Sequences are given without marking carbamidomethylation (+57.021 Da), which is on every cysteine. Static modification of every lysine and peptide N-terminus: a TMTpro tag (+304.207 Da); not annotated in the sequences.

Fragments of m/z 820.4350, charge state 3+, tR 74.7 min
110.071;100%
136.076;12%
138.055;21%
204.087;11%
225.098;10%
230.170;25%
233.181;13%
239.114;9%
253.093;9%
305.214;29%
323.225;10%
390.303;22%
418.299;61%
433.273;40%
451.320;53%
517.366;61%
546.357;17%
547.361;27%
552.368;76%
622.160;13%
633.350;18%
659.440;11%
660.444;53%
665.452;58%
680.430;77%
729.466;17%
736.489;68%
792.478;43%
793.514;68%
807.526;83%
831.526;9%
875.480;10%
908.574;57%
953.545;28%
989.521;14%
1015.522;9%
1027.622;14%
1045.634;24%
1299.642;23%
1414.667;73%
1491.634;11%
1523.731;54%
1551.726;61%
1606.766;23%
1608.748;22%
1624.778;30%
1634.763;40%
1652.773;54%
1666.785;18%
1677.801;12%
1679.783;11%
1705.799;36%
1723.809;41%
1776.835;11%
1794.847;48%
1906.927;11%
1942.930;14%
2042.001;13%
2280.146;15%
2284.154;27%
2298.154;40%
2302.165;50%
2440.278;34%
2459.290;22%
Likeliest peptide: IVYICCGEDHTAALTK
Match confidence: 99%
Chemical formula: C95[13C]14H177N23[15N]4O32S2; Calculated monoisotopic mass: 2458.2845 Da; Precursor mass error: -0.6 ppm; Explained intensity: 70%; Backbone bonds with an ion: 13 of 15; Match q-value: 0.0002; Measured neutral mass: 2458.283 Da; Order taken from the database: C6-E8
What each peak is:
110.071;100% immonium H
136.076;12% immonium Y
138.055;21% ?
204.087;11% ?
225.098;10% DH-CO internal
230.170;25% ?
233.181;13% ?
239.114;9% HT internal
253.093;9% DH internal
305.214;29% cleaved tag
323.225;10% ?
390.303;22% a1
418.299;61% b1
433.273;40% ?
451.320;53% y1
517.366;61% b2
546.357;17% ?
547.361;27% ?
552.368;76% y2
622.160;13% ?
633.350;18% ?
659.440;11% ?
660.444;53% ?
665.452;58% y3
680.430;77% b3
729.466;17% ?
736.489;68% y4
792.478;43% ?
793.514;68% b4
807.526;83% y5
831.526;9% ?
875.480;10% ?
908.574;57% y6
953.545;28% b5
989.521;14% ?
1015.522;9% ?
1027.622;14% y7-H2O
1045.634;24% y7
1299.642;23% b8
1414.667;73% b9
1491.634;11% ?
1523.731;54% a10
1551.726;61% b10
1606.766;23% ?
1608.748;22% ?
1624.778;30% a11
1634.763;40% b11-H2O
1652.773;54% b11
1666.785;18% y12
1677.801;12% ?
1679.783;11% ?
1705.799;36% b12-H2O
1723.809;41% b12
1776.835;11% b13-H2O
1794.847;48% b13
1906.927;11% ?
1942.930;14% y14
2042.001;13% y15
2280.146;15% ?
2284.154;27% ?
2298.154;40% ?
2302.165;50% ?
2440.278;34% ?
2459.290;22% precursor

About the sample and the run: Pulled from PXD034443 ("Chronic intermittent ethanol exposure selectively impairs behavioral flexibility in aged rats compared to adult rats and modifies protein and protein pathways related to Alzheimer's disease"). The origin of the sample is Rattus norvegicus. Sample conditions: material: hippocampus; time: young adult (8 weeks old at start); tmt mix: ethanol gavage and water gavage rats; fraction: 7. Peptides were produced with trypsin as the protease. The measurements were made on Q Exactive HF.